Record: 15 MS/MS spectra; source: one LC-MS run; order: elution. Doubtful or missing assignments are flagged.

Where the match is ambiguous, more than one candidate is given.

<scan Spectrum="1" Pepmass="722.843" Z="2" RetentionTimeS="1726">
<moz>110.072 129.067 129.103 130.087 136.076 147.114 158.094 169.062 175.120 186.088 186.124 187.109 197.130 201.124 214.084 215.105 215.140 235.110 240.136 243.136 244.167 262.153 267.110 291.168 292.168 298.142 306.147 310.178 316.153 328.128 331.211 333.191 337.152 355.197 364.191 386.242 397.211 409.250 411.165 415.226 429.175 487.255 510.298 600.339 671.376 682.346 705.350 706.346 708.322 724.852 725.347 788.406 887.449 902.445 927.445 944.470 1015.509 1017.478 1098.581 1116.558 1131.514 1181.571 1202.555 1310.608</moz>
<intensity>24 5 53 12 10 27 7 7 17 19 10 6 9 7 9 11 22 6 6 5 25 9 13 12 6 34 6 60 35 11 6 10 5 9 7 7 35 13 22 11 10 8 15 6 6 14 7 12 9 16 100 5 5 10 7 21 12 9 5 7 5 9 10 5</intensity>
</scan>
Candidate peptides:
* EIANN[Deamidated]NNNNLASR (80%)
* EIAN[Deamidated]NNNNNLASR (5%)
* another sequence or form (15%)
The fragments leave the site open.
Observed mass: 1443.671 Da
Matched peaks under the best match:
a2+ 215.14
y1+ 175.12
y11+ 1202.56
y8+ 902.45
y3+ 333.19
y2+ 262.15
y9+ 1017.48
y1-NH3+ 158.09
b2+ 243.14
y7+ 788.41
y10+ 1131.51

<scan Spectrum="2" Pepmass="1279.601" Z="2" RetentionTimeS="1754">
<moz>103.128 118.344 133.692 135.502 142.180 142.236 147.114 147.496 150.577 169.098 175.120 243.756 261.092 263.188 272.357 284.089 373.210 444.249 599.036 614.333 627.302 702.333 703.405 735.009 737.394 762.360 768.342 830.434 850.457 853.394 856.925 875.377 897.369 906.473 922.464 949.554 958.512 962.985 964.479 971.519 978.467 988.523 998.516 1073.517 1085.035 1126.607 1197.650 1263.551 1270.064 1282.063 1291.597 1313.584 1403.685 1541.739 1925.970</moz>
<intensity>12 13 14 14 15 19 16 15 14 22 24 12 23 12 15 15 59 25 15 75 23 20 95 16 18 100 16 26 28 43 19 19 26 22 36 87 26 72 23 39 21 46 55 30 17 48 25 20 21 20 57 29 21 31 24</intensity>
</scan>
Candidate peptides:
* MEEGDAPAGGASASEAPAKKEEAPEK isolated at M+1 (90%)
Modifications: none
Elemental formula: C105H169N29O43S
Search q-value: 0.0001
Observed mass: 2557.187 Da (M+1 peak)
Stretches of unproven order: M1-E2, E3-D5, P7-E15, P17-A18, P24-E25
Matched peaks:
y20++ 962.99
y3+ 373.21
y21++ 998.52
y10+ 1126.61
y8+ 958.51
y7+ 830.43
y4+ 444.25
y11+ 1197.65
b2+ 261.09
precursor-H2O++ 1270.06
y6+ 702.33
y1+ 147.11

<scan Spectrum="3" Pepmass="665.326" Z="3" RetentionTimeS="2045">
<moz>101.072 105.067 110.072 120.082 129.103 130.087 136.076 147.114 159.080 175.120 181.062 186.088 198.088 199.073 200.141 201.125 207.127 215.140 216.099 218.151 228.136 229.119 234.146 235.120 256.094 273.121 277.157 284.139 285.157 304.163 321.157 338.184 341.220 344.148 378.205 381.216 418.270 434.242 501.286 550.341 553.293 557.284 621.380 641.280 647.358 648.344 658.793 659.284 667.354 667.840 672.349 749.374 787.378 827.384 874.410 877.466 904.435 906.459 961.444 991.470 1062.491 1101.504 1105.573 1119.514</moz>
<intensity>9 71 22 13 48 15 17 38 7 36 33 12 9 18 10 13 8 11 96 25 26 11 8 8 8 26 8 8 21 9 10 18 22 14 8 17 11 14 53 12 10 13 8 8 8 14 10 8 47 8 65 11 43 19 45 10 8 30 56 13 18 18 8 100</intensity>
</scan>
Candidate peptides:
* ANLHGYGNPYPHPSQGQR isolated at M+1 (65%)
* another sequence or form (35%)
Observed mass: 1992.956 Da (M+1 peak)
Matched peaks:
y6+ 672.35
y1+ 175.12
y8+ 906.46
imm H 110.07
b8+ 827.38
imm Y 136.08
y5-H2O+ 557.28
b2+ 186.09
imm Q 101.07
y16++ 904.44

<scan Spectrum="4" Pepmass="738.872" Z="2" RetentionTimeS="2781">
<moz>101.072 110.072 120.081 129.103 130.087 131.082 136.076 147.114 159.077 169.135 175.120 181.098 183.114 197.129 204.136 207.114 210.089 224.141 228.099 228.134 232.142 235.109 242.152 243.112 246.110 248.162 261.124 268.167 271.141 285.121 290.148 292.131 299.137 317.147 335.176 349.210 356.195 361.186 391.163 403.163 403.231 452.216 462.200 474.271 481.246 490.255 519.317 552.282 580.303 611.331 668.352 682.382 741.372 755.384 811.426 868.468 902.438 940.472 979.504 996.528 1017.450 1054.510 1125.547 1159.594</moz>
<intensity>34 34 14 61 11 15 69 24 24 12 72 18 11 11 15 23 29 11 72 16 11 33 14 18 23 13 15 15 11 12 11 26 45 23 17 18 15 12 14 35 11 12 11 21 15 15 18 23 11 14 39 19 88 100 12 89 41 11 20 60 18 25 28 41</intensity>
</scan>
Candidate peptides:
* ASSAYQLSGHALDR isolated at M+1 (99%)
Modifications: none
Elemental formula: C62H98N20O22
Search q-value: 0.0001
Observed mass: 1475.729 Da (M+1 peak)
Stretches of unproven order: A1-S2
Matched peaks:
y7+ 755.38
y8+ 868.47
y1+ 175.12
b3-H2O+ 228.10
imm Y 136.08
y9+ 996.53
b4-H2O+ 299.14
y10+ 1159.59
y6+ 668.35
imm Q 101.07
imm H 110.07
int(AY) 235.11
int(YQ) 292.13
b2+ 159.08
int(AY-CO) 207.11
b4+ 317.15
b3+ 246.11
y4+ 474.27
y9-NH3+ 979.50
y9-NH3++ 490.26
a2+ 131.08
y5+ 611.33
int(QL) 242.15
b5-H2O+ 462.20
y2+ 290.15
y3+ 403.23
y10++ 580.30

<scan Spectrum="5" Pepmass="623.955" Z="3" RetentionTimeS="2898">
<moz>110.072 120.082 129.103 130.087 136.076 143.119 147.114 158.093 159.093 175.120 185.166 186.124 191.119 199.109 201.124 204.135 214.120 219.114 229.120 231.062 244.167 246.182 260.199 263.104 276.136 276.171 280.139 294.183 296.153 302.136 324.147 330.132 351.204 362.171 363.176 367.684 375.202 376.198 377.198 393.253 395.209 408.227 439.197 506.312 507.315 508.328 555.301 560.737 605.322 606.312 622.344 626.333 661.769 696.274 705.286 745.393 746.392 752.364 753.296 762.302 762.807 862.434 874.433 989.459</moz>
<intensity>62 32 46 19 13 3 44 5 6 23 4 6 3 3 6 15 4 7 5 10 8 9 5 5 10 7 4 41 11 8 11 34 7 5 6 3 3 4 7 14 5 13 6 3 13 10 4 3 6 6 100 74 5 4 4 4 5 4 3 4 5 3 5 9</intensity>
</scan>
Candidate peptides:
* HWMLGHDENSDSNVVK isolated at M+2 (99%)
Modifications: none
Elemental formula: C79H118N24O27S
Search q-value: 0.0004
Observed mass: 1868.843 Da (M+2 peak)
Stretches of unproven order: H1-W2, M3-D7, S10-D11
Matched peaks:
imm H 110.07
y1-H2O+ 129.10
y1+ 147.11
y1-NH3+ 130.09
b2+ 324.15
a2+ 296.15
y2+ 246.18
imm W 159.09
b7++ 439.20
b13++ isotope 762.81
b11++ 661.77
b13++ 762.30
b12++ 705.29
b12-H2O++ 696.27
y8+ 862.43
b9++ 560.74
b13-H2O++ 753.30

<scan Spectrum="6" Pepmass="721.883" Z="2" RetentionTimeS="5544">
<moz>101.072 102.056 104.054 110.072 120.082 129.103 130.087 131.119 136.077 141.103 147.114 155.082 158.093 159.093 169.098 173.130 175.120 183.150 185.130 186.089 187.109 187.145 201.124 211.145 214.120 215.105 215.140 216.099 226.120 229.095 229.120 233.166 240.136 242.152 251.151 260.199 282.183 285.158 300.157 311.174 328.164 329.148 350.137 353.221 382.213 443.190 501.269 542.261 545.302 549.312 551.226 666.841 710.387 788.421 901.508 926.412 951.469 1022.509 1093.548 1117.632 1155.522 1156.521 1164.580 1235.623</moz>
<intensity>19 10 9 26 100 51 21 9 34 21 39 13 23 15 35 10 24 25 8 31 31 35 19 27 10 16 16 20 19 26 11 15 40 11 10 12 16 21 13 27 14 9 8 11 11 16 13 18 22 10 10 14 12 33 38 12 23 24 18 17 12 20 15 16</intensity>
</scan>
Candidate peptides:
* DVNNVIGN[Deamidated]DQLLK (75%)
* DVNNVIGNDQ[Deamidated]LLK (15%)
The fragments leave the site open.
Observed mass: 1441.751 Da
Matched peaks under the best match:
y1-H2O+ 129.10
y1+ 147.11
y8+ 901.51
y7+ 788.42
a2+ 187.11
y1-NH3+ 130.09
imm Q 101.07
b5+ 542.26
b4+ 443.19
b2+ 215.11
y2+ 260.20
b3+ 329.15

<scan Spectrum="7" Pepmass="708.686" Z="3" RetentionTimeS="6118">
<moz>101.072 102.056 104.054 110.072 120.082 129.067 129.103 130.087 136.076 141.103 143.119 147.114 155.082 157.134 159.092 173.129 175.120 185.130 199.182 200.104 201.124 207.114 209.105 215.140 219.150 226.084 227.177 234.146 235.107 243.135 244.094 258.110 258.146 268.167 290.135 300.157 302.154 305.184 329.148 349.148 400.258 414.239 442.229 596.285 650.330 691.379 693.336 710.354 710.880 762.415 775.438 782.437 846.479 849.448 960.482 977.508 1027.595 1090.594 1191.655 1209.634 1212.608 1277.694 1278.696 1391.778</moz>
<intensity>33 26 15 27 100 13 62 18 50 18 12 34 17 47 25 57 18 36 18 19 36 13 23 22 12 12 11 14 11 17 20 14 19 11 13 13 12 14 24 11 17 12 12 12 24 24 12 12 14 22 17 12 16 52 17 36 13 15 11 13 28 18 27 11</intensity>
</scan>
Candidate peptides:
* SLENEMSALNSTATQQIASK isolated at M+1 (85%)
* another sequence or form (15%)
Modifications: none
Elemental formula: C86H147N25O35S
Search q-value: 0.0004
Observed mass: 2123.036 Da (M+1 peak)
Stretches of unproven order: S1-L2, E3-T12, T14-I17
Matched peaks:
y1-H2O+ 129.10
a2+ 173.13
b2+ 201.12
y1+ 147.11
imm Q 101.07
imm E 102.06
y1-NH3+ 130.09
y7+ 775.44
y4-H2O+ 400.26
y8+ 846.48
imm M 104.05
y3+ 305.18
y2+ 234.15

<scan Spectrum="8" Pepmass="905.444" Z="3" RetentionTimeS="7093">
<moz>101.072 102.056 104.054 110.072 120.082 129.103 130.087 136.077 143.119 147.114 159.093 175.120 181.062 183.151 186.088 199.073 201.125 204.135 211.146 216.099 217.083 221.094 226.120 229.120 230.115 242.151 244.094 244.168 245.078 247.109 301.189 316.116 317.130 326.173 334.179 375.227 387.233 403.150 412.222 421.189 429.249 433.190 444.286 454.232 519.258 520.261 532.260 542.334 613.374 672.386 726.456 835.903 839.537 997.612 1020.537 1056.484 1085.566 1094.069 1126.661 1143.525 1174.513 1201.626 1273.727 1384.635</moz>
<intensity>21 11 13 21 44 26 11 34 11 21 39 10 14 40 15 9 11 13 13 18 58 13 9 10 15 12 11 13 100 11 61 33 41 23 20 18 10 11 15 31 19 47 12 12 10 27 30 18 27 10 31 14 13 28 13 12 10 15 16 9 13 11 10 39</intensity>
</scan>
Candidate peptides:
* IDPIDQVFDPNLHEATFQM[Oxidation]ANPGK isolated at M+1 (60%)
* another sequence or form (40%)
Observed mass: 2713.310 Da (M+1 peak)
Matched peaks:
y3+ 301.19
imm F 120.08
y1-H2O+ 129.10
b3+ 326.17
imm Q 101.07
imm H 110.07
y1+ 147.11
y15++ 835.90
imm M 104.05
y2+ 204.14
y1-NH3+ 130.09
imm E 102.06
a2+ 201.13
b2+ 229.12

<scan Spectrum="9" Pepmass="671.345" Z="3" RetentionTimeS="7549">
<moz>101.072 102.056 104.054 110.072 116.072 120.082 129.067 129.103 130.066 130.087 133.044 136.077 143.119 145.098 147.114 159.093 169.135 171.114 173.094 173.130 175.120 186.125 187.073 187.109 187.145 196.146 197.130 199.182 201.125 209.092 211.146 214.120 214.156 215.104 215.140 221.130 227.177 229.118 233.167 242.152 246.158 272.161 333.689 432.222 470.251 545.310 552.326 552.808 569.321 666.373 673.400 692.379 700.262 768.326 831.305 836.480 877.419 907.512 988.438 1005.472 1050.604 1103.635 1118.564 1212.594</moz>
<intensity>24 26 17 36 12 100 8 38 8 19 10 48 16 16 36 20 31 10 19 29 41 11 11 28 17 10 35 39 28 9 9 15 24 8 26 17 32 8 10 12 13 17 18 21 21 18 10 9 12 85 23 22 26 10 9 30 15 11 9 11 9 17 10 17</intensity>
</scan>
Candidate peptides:
* QPDDNFMITLGLPVGTHR isolated at M+1 (90%)
Modifications: none
Elemental formula: C88H139N25O27S
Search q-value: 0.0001
Observed mass: 2011.013 Da (M+1 peak)
Stretches of unproven order: Q1-I8, T9-L10, G11-L12, G15-H17
Matched peaks:
imm F 120.08
y6+ 666.37
y1+ 175.12
imm H 110.07
y8+ 836.48
b6-NH3+ 700.26
a1+ 101.07
y4+ 470.25
y6++ 333.69
int(TLG) 272.16
imm M 104.05
y5+ 569.32
y10+ 1050.60
b2-NH3+ 209.09
b7-NH3+ 831.31

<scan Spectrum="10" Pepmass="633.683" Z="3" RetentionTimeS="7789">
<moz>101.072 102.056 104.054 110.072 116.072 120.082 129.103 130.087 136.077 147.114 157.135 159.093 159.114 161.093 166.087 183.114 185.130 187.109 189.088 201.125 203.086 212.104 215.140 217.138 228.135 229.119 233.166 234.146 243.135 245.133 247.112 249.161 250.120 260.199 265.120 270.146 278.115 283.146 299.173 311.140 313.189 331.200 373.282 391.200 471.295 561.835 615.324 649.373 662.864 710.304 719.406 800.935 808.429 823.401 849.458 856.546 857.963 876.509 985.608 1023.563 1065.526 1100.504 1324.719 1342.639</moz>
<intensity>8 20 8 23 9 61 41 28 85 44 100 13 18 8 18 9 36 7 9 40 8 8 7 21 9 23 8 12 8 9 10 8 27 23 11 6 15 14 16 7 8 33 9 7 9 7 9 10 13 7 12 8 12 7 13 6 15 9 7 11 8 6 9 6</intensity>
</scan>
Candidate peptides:
* ALNYLSDHEQILELLK (99%)
Modifications: none
Elemental formula: C86H139N21O27
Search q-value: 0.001
Observed mass: 1898.027 Da
Specificity: one end was not made by the enzyme
Stretches of unproven order: A1-L2, S6-D7, E9-E13
Matched peaks:
a2+ 157.14
imm Y 136.08
y1+ 147.11
y1-H2O+ 129.10
int(LS) 201.13
b2+ 185.13
y1-NH3+ 130.09
int(NY-CO) 250.12
y2+ 260.20
imm H 110.07
imm E 102.06
b3+ 299.17
int(NY) 278.12
y14++ 857.96
y11++ 662.86
y12++ 719.41
int(LN) 228.14
int(LS-H2O) 183.11
y11+ 1324.72
y3+ 373.28
int(LE) 243.14
imm Q 101.07
y13++ 800.94
int(LE-CO) 215.14
int(LNY) 391.20
y9++ 561.84
y8+ 985.61

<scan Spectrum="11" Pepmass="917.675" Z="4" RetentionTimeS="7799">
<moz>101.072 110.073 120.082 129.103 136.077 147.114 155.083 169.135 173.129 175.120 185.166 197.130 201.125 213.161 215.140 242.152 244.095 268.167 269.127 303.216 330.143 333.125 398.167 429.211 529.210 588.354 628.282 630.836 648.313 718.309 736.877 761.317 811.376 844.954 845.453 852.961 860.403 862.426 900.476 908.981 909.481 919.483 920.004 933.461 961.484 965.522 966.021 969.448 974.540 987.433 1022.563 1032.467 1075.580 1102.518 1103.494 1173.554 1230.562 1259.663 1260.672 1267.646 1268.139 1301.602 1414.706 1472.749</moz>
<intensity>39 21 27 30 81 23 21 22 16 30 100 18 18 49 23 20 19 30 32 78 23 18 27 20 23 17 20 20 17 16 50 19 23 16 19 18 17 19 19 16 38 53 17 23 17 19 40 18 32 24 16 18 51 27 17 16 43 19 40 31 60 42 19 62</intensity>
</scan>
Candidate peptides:
* SNQVC[Carbamidomethyl]TAVGSVPGNEMVSGTNYLAGAYQYYNSHK isolated at M+1 (60%)
* SNQVC[Carbamidomethyl]TAVGSVPGNEMVSGTN[Deamidated]YLAGAYQYYNSHK (30%)
* another sequence or form (10%)
Either deamidation, or the instrument picked a heavier isotope.
Observed mass: 3666.671 Da (M+1 peak)
Matched peaks under the best match:
imm Y 136.08
y10+ 1230.56
y11+ 1301.60
imm Q 101.07
int(PGN) 269.13
y1-H2O+ 129.10
int(PGNE) 398.17
y8+ 1102.52
b10-NH3+ 987.43
b3+ 330.14
y1+ 147.11
y6+ 811.38
int(PGNEM) 529.21
imm H 110.07
int(PGNEMV) 628.28
int(LAG) 242.15
b4+ 429.21
y12+ 1414.71
b7+ 761.32
int(C[Carbamidomethyl]TA) 333.13
y27+++ 969.45
y5+ 648.31
b8+ 860.40
y9+ 1173.55

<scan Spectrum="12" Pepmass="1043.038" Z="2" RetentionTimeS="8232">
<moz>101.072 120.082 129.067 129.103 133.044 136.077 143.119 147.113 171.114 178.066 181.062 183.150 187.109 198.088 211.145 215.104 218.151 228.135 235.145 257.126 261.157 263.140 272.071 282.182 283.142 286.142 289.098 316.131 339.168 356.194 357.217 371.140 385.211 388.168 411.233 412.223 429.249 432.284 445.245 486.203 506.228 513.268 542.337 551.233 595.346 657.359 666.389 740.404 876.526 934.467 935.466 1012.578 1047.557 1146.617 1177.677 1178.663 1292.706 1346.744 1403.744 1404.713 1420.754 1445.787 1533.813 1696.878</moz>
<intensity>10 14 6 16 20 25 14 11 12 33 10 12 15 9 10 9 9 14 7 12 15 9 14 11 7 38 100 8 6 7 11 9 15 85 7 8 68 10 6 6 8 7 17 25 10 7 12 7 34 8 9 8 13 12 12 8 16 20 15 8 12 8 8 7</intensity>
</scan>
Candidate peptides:
* C[Carbamidomethyl]QVYIQN[Deamidated]GMLPLAYTLAK isolated at M+1 (90%)
Modifications: carbamidomethylation on C1 and deamidation on N7
Elemental formula: C94H150N22O27S2
Observed mass: 2084.061 Da (M+1 peak)
Stretches of unproven order: C1-Q2, G8-L10, P11-L12, T15-L16
Matched peaks:
b2+ 289.10
b3+ 388.17
y8+ 876.53
imm Y 136.08
b4+ 551.23
a1+ 133.04
y12+ 1292.71
y1-H2O+ 129.10
y13-NH3+ 1403.74
b2-NH3+ 272.07
int(QV) 228.14
y11+ 1177.68
int(LP-CO) 183.15
y13+ 1420.75
y6+ 666.39
int(PLA) 282.18
y1+ 147.11
imm Q 101.07
y5+ 595.35
y4+ 432.28
int(LP) 211.15
int(VY) 263.14
b3-NH3+ 371.14
y2+ 218.15
y15+ 1696.88
int(VY-CO) 235.15
int(PLAY) 445.25

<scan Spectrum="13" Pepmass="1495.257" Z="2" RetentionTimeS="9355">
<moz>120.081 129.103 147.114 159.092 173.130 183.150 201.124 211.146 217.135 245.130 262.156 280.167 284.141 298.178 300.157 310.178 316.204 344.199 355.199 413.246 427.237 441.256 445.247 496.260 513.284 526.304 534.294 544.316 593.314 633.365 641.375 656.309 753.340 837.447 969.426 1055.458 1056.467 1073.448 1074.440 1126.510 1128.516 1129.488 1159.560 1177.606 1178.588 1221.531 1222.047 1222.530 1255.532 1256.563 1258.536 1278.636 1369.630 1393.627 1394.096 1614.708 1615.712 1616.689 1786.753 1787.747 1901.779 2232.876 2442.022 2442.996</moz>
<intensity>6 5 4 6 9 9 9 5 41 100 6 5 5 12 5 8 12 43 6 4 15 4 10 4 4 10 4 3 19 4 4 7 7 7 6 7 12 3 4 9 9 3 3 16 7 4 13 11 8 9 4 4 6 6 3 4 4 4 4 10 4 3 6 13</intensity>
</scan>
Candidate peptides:
* GIELLQNVVLSDDEWTPQN[Deamidated]GFVTSAQK (75%)
* another sequence or form (25%)
Observed mass: 2988.499 Da
Matched peaks:
y11+ 1177.61
y8+ 837.45
imm W 159.09
imm F 120.08
b3+ 300.16
y1-H2O+ 129.10
b4+ 413.25
y12+ 1278.64
y5+ 534.29
y1+ 147.11
y6+ 633.37
y11-H2O+ 1159.56

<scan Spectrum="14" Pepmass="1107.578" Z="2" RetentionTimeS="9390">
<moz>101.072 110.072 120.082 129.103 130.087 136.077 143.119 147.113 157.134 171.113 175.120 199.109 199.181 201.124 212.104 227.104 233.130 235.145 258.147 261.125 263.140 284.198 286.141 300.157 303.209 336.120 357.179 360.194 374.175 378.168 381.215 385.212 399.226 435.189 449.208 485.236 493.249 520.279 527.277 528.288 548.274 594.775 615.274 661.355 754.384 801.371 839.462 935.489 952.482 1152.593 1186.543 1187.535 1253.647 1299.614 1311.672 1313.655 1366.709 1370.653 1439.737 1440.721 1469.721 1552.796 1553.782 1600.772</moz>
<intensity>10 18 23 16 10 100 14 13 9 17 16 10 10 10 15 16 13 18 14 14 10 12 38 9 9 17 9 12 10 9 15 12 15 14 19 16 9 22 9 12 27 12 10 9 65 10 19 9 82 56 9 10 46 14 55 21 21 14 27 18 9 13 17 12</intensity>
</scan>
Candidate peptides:
* YVDGIILGAPYVPTPEFFSK isolated at M+1 (90%)
Modifications: none
Elemental formula: C108H157N21O29
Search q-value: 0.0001
Observed mass: 2213.141 Da (M+1 peak)
Stretches of unproven order: Y1-V2, G8-A9, P10-V12, P13-T14, P15-E16, F18-S19
Matched peaks:
imm Y 136.08
y8+ 952.48
y6+ 754.38
y11+ 1311.67
int(DGI) 286.14
y13+ 1439.74
b5+ 548.27
imm F 120.08
a5+ 520.28
a2+ 235.15
int(GI) 171.11
int(PE) 227.10
y1-H2O+ 129.10
y3+ 381.22
int(DGII) 399.23
int(PY) 261.13
b4+ 435.19
int(GI-CO) 143.12
y1+ 147.11
y14+ 1552.80
int(PY-CO) 233.13
int(GII) 284.20
int(PYV) 360.19
int(VDGI) 385.21
y4+ 528.29
y1-NH3+ 130.09
int(PEF) 374.18
b2+ 263.14
int(PT) 199.11
b6+ 661.36
b3+ 378.17

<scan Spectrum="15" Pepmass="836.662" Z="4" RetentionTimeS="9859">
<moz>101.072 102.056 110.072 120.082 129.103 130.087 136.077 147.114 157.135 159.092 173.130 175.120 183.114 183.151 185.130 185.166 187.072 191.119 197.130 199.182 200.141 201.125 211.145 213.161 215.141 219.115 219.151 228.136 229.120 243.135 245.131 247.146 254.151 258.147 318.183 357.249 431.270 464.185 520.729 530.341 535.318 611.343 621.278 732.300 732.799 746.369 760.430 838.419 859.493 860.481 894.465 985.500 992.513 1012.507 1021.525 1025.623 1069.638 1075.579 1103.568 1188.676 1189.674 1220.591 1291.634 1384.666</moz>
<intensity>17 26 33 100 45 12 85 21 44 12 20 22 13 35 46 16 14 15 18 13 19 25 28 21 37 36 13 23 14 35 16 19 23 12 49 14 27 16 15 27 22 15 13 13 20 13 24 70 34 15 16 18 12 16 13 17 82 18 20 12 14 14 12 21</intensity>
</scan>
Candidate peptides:
* ALLPGYDHNNEIMYEVVGESVQSWHLWR isolated at M+1 (50%)
* another sequence or form (50%)
Observed mass: 3342.619 Da (M+1 peak)
Matched peaks:
imm Y 136.08
b2+ 185.13
a2+ 157.14
imm H 110.07
imm E 102.06
y1+ 175.12
y11+ 1384.67
imm Q 101.07
y7+ 1012.51
y4+ 611.34
imm W 159.09

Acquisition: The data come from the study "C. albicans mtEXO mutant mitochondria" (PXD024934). The sample material stems from Candida albicans. Recorded for this sample: material: isolated mitochondria; extract: FASP trypsin digest. The protease here was trypsin. Note that the data were acquired on LTQ Orbitrap Elite with HCD fragmentation.